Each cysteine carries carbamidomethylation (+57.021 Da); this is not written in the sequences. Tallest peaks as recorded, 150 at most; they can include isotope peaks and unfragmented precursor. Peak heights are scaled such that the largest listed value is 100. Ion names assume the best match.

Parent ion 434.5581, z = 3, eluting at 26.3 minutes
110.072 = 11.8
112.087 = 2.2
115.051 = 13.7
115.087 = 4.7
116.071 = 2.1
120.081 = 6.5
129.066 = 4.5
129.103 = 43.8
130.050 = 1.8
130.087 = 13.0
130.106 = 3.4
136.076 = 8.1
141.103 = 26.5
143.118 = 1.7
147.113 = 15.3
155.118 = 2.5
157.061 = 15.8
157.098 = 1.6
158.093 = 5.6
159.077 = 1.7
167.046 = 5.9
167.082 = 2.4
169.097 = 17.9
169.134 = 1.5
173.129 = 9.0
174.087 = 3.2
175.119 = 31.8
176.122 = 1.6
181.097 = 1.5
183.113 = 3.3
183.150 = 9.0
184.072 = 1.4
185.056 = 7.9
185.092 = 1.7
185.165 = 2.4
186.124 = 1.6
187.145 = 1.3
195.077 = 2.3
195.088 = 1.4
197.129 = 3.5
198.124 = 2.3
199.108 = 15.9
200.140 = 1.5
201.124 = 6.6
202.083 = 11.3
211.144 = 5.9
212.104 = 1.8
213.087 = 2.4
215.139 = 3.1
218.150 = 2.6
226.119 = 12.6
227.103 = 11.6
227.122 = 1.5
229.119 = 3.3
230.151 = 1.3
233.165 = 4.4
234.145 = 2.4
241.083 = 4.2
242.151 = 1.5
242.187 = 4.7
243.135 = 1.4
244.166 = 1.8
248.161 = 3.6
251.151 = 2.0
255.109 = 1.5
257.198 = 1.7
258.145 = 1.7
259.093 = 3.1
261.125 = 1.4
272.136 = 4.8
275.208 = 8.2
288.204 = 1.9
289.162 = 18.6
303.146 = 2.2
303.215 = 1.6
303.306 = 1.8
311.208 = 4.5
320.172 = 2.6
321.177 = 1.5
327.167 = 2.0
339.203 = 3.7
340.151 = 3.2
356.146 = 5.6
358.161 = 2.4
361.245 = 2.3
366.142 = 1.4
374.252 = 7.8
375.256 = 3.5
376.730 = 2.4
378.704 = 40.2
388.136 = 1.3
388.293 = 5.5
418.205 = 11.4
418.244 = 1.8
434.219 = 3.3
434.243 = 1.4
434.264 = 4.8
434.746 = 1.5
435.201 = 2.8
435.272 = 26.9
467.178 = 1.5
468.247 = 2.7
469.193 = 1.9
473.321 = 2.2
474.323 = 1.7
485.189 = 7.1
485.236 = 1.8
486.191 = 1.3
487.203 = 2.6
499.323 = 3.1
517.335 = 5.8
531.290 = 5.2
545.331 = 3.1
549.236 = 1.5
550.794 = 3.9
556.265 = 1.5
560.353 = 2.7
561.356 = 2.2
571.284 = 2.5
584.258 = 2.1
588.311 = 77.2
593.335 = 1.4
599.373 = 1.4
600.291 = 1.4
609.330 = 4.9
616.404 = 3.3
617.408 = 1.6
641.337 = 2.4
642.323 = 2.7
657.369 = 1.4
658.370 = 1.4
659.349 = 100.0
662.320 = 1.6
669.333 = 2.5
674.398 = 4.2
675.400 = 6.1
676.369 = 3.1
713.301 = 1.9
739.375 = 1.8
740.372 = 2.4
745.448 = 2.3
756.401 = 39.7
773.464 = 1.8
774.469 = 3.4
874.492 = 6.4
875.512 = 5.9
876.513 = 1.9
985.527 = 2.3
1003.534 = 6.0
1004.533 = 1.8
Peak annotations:
y1 +K: 147.11
y2 +K: 275.21
y3 +L: 388.29
y4 +E: 517.34
y5 +V: 616.40
y6 +E: 745.45
y7 +E: 874.49
y8 +E: 1003.53
y9++ +P: 550.79
b2 +SN: 202.08
y1-H2O: 129.10
y1-NH3: 130.09
y2-H2O: 257.20
y4-H2O: 499.32
y5-NH3: 599.37
y8-H2O: 985.53
b2-H2O: 184.07
b2-NH3: 185.06
a2: 174.09
y1-H2O M+1: 130.11
y5 M+1: 617.41
y8 M+1: 1004.53
Interpretation: SNPEEEVELKK
Confidence in the match: 0.90
Modifications: none
Formula: C55H92N14O22
Error: +1.1 ppm
Bonds covered: 9 of 10
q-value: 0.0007
Source protein: BAG family molecular chaperone regulator 1 (Bag1, Q60739)
Protein positions: 232-242
Protein's organism: Mus musculus
Probable co-eluting peptide: LSPQTVNSVAKR, 3+, precursor 433.92. Ions: y1 175.12, b2 201.12, y2 303.22, y3 374.25, y4 473.32, y5 560.35, y6 674.40, y7 773.46

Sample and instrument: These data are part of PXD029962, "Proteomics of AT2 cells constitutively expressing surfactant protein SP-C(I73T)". Species sampled: Mus musculus. Enzymatic digestion was performed using trypsin. The instrument in this experiment was Q Exactive HF; ions were fragmented by HCD.